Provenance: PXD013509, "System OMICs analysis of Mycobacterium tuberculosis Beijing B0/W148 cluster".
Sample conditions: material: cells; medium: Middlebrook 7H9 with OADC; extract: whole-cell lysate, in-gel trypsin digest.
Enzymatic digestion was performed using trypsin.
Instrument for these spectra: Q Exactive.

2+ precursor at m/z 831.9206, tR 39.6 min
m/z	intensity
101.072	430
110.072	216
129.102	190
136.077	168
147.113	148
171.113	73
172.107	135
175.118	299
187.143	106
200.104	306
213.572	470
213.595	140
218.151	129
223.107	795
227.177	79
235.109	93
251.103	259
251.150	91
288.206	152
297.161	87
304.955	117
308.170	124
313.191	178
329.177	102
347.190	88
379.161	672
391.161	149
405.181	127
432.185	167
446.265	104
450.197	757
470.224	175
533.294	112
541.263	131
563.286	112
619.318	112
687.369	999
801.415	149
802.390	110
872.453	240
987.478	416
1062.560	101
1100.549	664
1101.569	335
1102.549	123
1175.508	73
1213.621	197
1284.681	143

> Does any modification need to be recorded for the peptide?
None.

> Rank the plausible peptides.
SYQAILDANPGSVEAK
How sure: 0.99

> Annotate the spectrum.
687.369 (y7); 223.107 (a2); 450.197 (b4); 379.161 (b3); 1100.549 (y11); 101.072 (immonium Q); 987.478 (y10); 200.104 (int(QA)); 251.103 (b2); 872.453 (y9); 1213.621 (y12); 129.102 (y1-H2O); 313.191 (int(QAI)); 470.224 (int(PGSVE)); 136.077 (immonium Y); 432.185 (b4-H2O); 801.415 (y8); 147.113 (y1); 1284.681 (y13); 172.107 (int(QA-CO)); 541.263 (int(PGSVEA)); 218.151 (y2); 533.294 (y5); 563.286 (b5); 446.265 (y4); 329.177 (y3-H2O); 347.190 (y3); 227.177 (int(IL))

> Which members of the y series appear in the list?
y1, y2, y3, y4, y5, y7, y8, y9, y10, y11, y12 and y13.

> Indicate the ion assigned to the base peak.
Peak at m/z 687.369, assigned y7: the last 7 residues (PGSVEAK), charge 1+.

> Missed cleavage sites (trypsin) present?
There are none.

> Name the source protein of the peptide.
Uncharacterized protein Rv1324 (Rv1324, P9WG61), residues 191 to 206.